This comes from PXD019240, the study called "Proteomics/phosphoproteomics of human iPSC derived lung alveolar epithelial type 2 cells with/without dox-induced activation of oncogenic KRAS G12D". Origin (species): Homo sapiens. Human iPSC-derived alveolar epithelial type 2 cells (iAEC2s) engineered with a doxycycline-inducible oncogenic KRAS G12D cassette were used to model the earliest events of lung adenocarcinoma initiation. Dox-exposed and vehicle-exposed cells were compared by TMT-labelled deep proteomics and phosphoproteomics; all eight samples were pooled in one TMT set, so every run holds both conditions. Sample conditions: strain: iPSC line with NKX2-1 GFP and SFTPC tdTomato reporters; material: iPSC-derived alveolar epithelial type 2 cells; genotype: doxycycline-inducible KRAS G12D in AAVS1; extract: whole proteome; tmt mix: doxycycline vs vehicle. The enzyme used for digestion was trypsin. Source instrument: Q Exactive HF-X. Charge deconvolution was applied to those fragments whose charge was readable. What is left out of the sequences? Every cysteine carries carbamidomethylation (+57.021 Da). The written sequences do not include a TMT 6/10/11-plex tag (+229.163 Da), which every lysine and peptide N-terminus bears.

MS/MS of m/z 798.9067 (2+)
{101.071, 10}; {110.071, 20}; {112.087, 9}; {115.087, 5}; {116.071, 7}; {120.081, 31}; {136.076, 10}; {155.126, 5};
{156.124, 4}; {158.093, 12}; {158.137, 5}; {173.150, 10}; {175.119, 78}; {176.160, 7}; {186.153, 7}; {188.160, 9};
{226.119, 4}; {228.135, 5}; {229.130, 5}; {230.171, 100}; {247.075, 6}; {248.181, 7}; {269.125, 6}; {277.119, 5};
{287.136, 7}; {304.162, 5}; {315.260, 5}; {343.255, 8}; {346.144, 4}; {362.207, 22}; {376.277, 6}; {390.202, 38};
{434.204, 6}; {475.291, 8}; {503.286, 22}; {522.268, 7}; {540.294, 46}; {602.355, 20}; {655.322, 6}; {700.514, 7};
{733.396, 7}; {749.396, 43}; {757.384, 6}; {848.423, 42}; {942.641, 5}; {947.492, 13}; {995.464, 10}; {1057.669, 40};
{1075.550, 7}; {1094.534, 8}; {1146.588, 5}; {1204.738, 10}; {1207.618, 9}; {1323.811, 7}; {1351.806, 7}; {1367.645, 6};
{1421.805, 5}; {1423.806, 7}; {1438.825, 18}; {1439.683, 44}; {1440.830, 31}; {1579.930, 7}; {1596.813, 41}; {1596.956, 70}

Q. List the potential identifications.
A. CLVMDVQAFER (firm)

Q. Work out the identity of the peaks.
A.
mz,ion
230.171,tag ion
175.119,y1
749.396,y6
848.423,b5
1596.813,p
390.202,b1
120.081,immonium F
503.286,b2
362.207,a1
602.355,b3
947.492,b6
158.093,y1-NH3
101.071,immonium Q
995.464,y8
1207.618,y10
112.087,immonium R-NH3
1094.534,y9
475.291,a2
287.136,y2-NH3
733.396,b4
1075.550,b7
522.268,y4
434.204,y3-NH3
304.162,y2
1146.588,b8
346.144,int. VMD